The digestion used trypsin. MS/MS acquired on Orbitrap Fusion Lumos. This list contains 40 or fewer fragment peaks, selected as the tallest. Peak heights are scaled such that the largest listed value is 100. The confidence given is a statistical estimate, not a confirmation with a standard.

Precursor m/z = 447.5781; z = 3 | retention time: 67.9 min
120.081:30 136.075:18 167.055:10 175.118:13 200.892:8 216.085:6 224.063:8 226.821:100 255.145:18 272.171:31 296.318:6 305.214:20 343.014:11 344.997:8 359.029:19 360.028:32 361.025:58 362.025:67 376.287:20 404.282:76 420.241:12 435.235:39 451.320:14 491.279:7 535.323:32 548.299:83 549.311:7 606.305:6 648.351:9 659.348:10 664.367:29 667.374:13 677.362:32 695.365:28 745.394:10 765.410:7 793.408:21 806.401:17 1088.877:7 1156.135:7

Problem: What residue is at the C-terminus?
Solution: That is arginine (R).

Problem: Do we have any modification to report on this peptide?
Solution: Yes, list a TMTpro tag on the N-terminus.

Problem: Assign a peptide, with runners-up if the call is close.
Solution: [TMTpro]-VMEELYPR
Assignment confidence: 99%

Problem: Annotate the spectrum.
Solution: 404.282 [b(1)], 435.235 [y(3)], 677.362 [y(5)], 535.323 [b(2)], 272.171 [y(2)], 664.367 [b(3)], 793.408 [b(4)], 305.214 [intact tag], 376.287 [a(1)], 255.145 [y(2)-NH3], 136.075 [imm Y], 806.401 [y(6)], 175.118 [y(1)], 659.348 [y(5)-H2O], 765.410 [a(4)]

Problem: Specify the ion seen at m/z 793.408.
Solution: The signal at m/z 793.408 corresponds to b(4), namely the first 4 residues (VMEE), charge 1+.